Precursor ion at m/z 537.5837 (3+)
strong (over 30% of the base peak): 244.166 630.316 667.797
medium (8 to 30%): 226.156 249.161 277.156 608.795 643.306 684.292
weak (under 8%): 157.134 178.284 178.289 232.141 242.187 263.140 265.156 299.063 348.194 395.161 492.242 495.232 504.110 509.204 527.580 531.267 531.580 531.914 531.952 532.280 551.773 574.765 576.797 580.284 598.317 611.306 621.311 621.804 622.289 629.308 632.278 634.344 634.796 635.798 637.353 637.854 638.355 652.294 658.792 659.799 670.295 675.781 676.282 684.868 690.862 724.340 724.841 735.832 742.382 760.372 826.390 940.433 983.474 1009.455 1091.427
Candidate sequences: {"YIADKHNM[Oxidation]LGGC[Trioxidation]PK": "90%"}
Error: +4.0 ppm; Share of listed intensity explained: 58%; Backbone bonds with an ion: 9 of 13; Organism: Schistosoma japonicum; Order not fixed by the main ion series: K5-M8, P13-K14
Assigned peaks: 226.156 [y2-H2O]; 244.166 [y2]; 249.161 [a2]; 277.156 [b2]; 348.194 [b3]; 395.161 [y3]; 495.232 [b8 2+]; 509.204 [y5]; 531.580 [p-H2O 3+]; 551.773 [b9 2+]; 574.765 [y10 2+]; 580.284 [b10 2+]; 608.795 [b11 2+]; 622.289 [y6]; 632.278 [y11 2+]; 635.798 [y12-CH4SO 2+]; 658.792 [y12-H2O 2+]; 667.797 [y12 2+]; 675.781 [b12-NH3 2+]; 676.282 [b12-NH3 2+ isotope]; 684.292 [b12 2+]; 724.340 [y13 2+]; 724.841 [y13 2+ isotope]

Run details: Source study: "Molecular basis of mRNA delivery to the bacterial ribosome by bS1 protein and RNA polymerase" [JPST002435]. The analysed material came from Escherichia coli. Recorded for this sample: fraction: peptide SEC fraction 11. Digest: trypsin. The instrument was Orbitrap Fusion Lumos, and the fragmentation method was HCD.